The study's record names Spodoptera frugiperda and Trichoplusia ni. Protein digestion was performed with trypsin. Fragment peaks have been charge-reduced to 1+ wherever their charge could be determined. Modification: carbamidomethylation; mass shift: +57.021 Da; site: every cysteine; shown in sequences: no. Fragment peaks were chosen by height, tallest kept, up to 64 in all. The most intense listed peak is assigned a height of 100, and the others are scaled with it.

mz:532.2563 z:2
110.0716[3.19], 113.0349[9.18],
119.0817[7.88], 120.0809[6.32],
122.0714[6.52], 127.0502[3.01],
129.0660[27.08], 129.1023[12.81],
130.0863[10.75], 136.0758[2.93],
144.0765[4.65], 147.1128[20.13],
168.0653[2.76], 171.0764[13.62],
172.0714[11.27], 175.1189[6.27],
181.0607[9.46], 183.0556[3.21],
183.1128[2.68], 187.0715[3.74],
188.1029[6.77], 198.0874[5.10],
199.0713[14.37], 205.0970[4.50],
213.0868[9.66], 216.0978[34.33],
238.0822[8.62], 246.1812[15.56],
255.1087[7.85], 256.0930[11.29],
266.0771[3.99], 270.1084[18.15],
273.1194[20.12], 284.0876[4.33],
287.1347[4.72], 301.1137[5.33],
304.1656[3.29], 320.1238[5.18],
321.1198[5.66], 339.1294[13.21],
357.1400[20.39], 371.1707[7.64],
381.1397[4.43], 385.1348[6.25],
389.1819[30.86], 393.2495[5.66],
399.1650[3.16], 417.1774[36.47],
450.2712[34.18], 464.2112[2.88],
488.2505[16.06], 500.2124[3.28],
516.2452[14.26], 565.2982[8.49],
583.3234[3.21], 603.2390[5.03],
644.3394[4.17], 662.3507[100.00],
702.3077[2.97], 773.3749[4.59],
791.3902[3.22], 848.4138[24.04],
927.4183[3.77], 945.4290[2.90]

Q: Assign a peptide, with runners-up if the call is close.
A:
1) TNGEPDGFVK (confidence 0.99)

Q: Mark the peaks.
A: {"immonium F": 120.08, "y1-H2O": 129.10, "y1-NH3": 130.09, "internal-NG-CO": 144.08, "y1": 147.11, "internal-NG": 172.07, "internal-GE": 187.07, "a2": 188.10, "b2-H2O": 198.09, "b2-NH3": 199.07, "internal-GF": 205.10, "internal-PD": 213.09, "b2": 216.10, "y2": 246.18, "b3-H2O": 255.11, "b3-NH3": 256.09, "internal-PDG": 270.11, "b3": 273.12, "internal-NGE": 301.11, "internal-GFV": 304.17, "internal-DGF": 320.12, "b4-NH3": 385.13, "y3": 393.25, "internal-PDGF": 417.18, "y4": 450.27, "internal-PDGFV": 516.25, "y5": 565.30, "y6-H2O": 644.34, "y6": 662.35, "y7": 791.39, "y8": 848.41, "y9-NH3": 945.43}

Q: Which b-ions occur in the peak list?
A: b2 and b3.